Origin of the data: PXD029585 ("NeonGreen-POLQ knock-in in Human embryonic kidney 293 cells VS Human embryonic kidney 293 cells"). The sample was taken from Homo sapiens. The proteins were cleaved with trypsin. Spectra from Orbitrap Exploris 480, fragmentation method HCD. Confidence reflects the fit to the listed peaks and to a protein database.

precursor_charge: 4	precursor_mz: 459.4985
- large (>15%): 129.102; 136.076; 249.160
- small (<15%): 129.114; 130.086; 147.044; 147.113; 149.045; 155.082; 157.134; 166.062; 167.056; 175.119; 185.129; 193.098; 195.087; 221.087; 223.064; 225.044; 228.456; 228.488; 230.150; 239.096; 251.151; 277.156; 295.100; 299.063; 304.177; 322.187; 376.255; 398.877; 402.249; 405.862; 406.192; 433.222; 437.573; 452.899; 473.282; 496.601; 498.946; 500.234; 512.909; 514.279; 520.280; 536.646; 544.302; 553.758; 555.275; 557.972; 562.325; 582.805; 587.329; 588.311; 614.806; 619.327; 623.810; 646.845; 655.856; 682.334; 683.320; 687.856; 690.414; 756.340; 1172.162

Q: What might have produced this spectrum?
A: YLAIHGM(+15.99)ETLKGETKK 99%

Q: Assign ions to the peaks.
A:
- 129.102: y1-H2O
- 130.086: y1-NH3
- 136.076: imm Y
- 147.113: y1
- 157.134: internal-LA-CO
- 185.129: internal-LA
- 195.087: internal-HG
- 230.150: internal-TK
- 249.160: a2
- 251.151: internal-IH
- 277.156: b2
- 322.187: internal-AIH
- 376.255: y3
- 402.249: y7++
- 496.601: y13+++
- 520.280: y14+++
- 557.972: y15+++
- 562.325: y5
- 587.329: y11-CH4SO++
- 619.327: y11++
- 655.856: y12-CH4SO++
- 687.856: y12++
- 690.414: y6

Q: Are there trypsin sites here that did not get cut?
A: 2, namely after K11 and K15.

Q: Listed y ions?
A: y1, y3, y5, y6, y7, y11, y12, y13, y14 and y15.